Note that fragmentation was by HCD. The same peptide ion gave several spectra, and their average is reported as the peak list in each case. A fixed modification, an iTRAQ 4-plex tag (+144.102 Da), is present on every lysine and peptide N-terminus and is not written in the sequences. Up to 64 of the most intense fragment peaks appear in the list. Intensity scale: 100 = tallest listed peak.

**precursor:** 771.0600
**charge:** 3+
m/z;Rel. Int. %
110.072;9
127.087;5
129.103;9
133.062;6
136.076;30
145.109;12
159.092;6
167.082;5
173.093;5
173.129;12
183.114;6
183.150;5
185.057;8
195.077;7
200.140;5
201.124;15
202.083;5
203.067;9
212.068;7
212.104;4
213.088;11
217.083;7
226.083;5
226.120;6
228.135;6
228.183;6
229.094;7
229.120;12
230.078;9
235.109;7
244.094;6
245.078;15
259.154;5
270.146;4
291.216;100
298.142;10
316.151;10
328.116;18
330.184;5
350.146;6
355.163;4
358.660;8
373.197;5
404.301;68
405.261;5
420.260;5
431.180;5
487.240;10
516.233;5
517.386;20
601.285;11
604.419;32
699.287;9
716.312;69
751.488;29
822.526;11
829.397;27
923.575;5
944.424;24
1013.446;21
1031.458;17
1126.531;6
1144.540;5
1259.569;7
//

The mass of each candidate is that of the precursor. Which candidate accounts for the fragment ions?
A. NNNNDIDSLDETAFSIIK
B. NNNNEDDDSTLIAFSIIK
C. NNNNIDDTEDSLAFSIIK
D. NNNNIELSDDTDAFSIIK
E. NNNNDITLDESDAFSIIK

Which one? A, NNNNDIDSLDETAFSIIK. Match counts for b and y ions: 17 for A, 10 for B, 12 for C, 10 for D and 12 for E.

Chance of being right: 0.99
Interpreted peaks: 291.216 [y1]; 404.301 [y2]; 517.386 [y3]; 604.419 [y4]; 751.488 [y5]; 822.526 [y6]; 923.575 [y7]; 259.154 [b1]; 373.197 [b2]; 487.240 [b3]; 601.285 [b4]; 716.312 [b5]; 829.397 [b6]; 944.424 [b7]; 1031.458 [b8]; 1144.540 [b9]; 1259.569 [b10]; 699.287 [b5-NH3]; 1013.446 [b8-H2O]; 1126.531 [b9-H2O]; 173.093 [int TA]; 173.129 [int SL-CO]; 183.114 [int SL-H2O]; 185.057 [int DS-H2O]; 201.124 [int SL]; 202.083 [int ND-CO]; 203.067 [int DS]; 217.083 [int DE-CO]; 229.094 [int NN]; 229.120 [int DI]; 230.078 [int ND]; 235.109 [int FS]; 245.078 [int DE]; 298.142 [int IDS-H2O]; 316.151 [int IDS]; 431.180 [int DIDS]; 145.109 [intact tag]